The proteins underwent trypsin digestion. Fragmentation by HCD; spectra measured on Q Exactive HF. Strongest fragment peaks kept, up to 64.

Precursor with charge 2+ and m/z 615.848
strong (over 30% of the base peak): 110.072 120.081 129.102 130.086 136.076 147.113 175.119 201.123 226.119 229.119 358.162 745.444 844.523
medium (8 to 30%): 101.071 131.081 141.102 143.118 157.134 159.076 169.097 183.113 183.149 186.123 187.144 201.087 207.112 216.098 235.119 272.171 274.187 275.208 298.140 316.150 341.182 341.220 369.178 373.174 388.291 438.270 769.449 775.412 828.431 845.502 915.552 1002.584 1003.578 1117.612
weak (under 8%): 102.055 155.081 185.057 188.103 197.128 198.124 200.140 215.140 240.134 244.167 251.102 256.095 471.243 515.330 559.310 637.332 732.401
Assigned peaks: 147.113: y1+, 275.208: y2+, 388.291: y3+, 745.444: y6+, 844.523: y7+, 915.552: y8+, 1002.584: y9+, 1117.612: y10+, 559.310: y10++, 229.119: b2+, 316.150: b3+, 129.102: y1-H2O+, 130.086: y1-NH3+, 298.140: b3-H2O+, 369.178: b4-H2O+, 201.123: a2+, 358.162: VEE internal, 373.174: DSAV internal, 471.243: EEVI internal, 102.055: immonium E
Proposed peptides:
  LDSAVEEVIKK, probability 99%
PTMs: none
Molecular formula: C54H95N13O19
Calculated monoisotopic mass: 1229.6867 Da